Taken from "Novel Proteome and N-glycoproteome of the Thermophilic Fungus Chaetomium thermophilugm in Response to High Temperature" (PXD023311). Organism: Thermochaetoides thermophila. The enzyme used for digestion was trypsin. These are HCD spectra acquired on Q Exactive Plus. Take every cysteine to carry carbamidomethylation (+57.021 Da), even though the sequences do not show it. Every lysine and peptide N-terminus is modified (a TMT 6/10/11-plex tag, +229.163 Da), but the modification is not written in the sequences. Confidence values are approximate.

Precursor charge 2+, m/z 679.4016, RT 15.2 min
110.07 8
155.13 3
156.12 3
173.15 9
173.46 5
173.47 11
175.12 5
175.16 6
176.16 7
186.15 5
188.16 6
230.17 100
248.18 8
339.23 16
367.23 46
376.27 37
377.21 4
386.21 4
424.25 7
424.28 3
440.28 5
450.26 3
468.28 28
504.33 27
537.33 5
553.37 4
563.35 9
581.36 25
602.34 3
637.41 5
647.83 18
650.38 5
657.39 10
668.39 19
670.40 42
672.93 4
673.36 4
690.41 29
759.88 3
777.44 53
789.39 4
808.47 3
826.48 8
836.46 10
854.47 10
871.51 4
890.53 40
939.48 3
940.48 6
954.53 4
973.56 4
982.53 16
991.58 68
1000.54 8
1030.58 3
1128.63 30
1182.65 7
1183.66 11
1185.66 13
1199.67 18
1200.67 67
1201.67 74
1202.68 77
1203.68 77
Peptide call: HTLSWQK [0.99]
Modifications: only the fixed ones | Elemental formula: C57[13C]8H102N14[15N]2O15 | Calculated mass: 1356.7920 Da | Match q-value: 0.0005 | Protein match: Succinate dehydrogenase [ubiquinone] flavoprotein subunit, mitochondrial (CTHT_0057970, G0SCP6) | Organism: Chaetomium thermophilum | Observed mass: 1356.789 Da | Residues the ladder does not order: none
Interpreted peaks:
imm. H	110.07
intact tag	230.17
a1	339.23
b1	367.23
y1	376.27
a2	440.28
b2-H2O	450.26
b2	468.28
y2	504.33
a3	553.37
b3-H2O	563.35
b3	581.36
b4-H2O	650.38
b4	668.39
precursor-H2O(2+)	670.40
y3	690.41
y4	777.44
a5	826.48
b5-H2O	836.46
b5	854.47
y5	890.53
a6	954.53
y6-H2O	973.56
b6	982.53
y6	991.58